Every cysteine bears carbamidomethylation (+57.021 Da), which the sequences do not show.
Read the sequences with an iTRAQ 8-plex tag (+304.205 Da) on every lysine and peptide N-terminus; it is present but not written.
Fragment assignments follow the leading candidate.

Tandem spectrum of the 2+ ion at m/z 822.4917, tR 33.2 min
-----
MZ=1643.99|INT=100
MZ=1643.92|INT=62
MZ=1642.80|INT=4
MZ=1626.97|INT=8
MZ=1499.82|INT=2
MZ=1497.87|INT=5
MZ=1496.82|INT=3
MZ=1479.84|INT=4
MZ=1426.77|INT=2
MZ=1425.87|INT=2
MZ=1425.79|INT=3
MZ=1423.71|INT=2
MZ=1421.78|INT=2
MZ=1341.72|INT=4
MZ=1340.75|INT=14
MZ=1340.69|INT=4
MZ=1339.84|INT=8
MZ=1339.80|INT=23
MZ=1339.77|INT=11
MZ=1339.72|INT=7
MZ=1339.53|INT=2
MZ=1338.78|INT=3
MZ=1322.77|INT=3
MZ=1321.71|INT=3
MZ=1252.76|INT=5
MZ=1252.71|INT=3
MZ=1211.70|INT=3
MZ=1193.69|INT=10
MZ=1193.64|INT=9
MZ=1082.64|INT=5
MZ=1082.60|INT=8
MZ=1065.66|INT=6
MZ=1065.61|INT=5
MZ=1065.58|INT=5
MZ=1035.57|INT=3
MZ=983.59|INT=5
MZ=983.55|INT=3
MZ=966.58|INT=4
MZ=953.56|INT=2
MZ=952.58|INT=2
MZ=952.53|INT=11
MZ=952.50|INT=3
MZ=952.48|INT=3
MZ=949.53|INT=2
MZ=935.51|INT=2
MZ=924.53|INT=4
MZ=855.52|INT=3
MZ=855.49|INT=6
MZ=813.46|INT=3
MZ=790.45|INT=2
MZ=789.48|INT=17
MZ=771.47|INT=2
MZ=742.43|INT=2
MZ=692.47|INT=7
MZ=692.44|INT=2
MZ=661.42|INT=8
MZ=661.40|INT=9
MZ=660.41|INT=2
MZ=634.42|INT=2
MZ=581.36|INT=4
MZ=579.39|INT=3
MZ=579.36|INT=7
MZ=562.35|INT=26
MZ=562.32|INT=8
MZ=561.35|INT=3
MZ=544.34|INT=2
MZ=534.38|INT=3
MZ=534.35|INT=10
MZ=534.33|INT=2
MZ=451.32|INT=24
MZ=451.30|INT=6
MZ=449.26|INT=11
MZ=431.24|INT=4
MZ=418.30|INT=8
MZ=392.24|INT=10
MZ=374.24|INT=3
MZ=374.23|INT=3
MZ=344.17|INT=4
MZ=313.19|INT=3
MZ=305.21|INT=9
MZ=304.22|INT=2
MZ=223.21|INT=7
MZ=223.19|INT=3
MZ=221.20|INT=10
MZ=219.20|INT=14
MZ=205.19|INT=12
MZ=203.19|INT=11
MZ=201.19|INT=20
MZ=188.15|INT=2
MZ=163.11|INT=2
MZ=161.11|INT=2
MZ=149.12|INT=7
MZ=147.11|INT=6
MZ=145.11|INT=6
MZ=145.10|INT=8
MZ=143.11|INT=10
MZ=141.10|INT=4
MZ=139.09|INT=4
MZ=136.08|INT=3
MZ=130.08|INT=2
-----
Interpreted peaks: 136.08 Y immonium, 305.21 whole tag, 392.24 b1, 449.26 b2, 451.32 y1, 534.35 a3, 544.34 b3-H2O, 562.35 b3, 579.39 y2, 661.42 b4, 692.47 y3, 771.47 b5-H2O, 789.48 b5, 855.52 y4, 935.51 b6-NH3, 952.53 b6, 983.59 y5, 1065.61 b7, 1082.64 y6, 1193.69 b8, 1252.76 y8, 1643.99 p
Rank 1: SGIVQYLQK
Probability: 99%
Elemental formula: C61[13C]14H126N18[15N]2O20 | Mass error: -10.9 ppm | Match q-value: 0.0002 | Source protein: Aminopeptidase (ERAP1, A0ABI7WVQ6) | Residues: 495-503

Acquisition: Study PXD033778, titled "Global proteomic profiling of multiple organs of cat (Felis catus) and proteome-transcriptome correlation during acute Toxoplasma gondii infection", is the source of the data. Origin (species): Felis catus. The protein sample was treated with trypsin for digestion. The experiment used TripleTOF 5600 as its mass spectrometer.